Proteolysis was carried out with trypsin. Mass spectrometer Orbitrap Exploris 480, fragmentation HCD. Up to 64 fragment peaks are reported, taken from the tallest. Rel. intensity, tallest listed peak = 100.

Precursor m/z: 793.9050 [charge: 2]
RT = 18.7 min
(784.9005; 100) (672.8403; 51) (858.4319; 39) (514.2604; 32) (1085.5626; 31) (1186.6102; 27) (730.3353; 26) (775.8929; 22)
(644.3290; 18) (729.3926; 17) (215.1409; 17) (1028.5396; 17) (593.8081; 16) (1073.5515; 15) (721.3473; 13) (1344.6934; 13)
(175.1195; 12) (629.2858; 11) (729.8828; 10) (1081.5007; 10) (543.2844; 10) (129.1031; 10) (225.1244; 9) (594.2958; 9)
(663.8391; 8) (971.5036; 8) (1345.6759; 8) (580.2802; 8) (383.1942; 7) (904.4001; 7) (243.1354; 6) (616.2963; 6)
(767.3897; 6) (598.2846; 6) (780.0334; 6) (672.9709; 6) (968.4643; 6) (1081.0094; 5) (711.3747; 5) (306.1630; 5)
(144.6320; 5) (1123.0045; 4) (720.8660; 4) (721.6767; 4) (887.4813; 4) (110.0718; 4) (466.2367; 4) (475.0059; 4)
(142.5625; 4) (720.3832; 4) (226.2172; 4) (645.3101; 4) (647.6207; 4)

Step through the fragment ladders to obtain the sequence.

Converting the precursor at m/z 793.9050 (2+) to neutral mass gives 1585.795 Da.

Stepping through the y ions from the C-terminus, beginning from water plus a proton (19.018):
y1 175.1195: +156.1017 = R
y2 306.1630: +131.0435 = M
y4 514.2604: +208.0974 = possibly A + H (order not shown)
y5 629.2858: +115.0254 = D
y6 730.3353: +101.0495 = T
y7 858.4319: +128.0966 = K
y8 971.5036: +113.0717 = L/I
y9 1028.5396: +57.0360 = G
y10 1085.5626: +57.0230 = G
y11 1186.6102: +101.0476 = T
y13 1344.6934: +158.0832 = possibly A + S, or G + T (order not shown)
From the final y ion to the full peptide (MH+): 242.11 = possibly E + L/I, or N + Q (order not shown)

b ladder, read from the N-terminal end, beginning with a proton (1.007):
b2 243.1354: +242.1281 = possibly E + L/I, or K + N (order not shown)
b? 616.2963: +373.1609 = a gap, not read here
b? 1073.5515: +457.2552 = a gap, not read here

So far the sequence reads [242.1281][158.0832]TGGLKTD[208.0974]MR, with masses in place of the unread parts. Each L may be isoleucine.

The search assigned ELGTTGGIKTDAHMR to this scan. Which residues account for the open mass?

The gap of 242.1281 is EL, calculated 242.127.
The gap of 158.0832 is GT, calculated 158.069.
The gap of 208.0974 is AH, calculated 208.096.
Calculated mass 1585.788 Da; observed 1585.795 Da.

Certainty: 99%
Annotation: 110.0718 -> H immonium; 175.1195 -> y1; 215.1409 -> a2; 225.1244 -> b2-H2O; 243.1354 -> b2; 306.1630 -> y2; 383.1942 -> b4-H2O; 514.2604 -> y4; 543.2844 -> y10(2+); 593.8081 -> y11(2+); 598.2846 -> b7-H2O; 616.2963 -> b7; 629.2858 -> y5; 644.3290 -> y12(2+); 663.8391 -> y13-H2O(2+); 672.8403 -> y13(2+); 711.3747 -> b8-H2O; 720.3832 -> y14-H2O(2+); 720.8660 -> y14-NH3(2+); 729.3926 -> y14(2+); 730.3353 -> y6; 784.9005 -> precursor-H2O(2+); 858.4319 -> y7; 971.5036 -> y8; 1028.5396 -> y9; 1073.5515 -> b11; 1085.5626 -> y10; 1186.6102 -> y11; 1344.6934 -> y13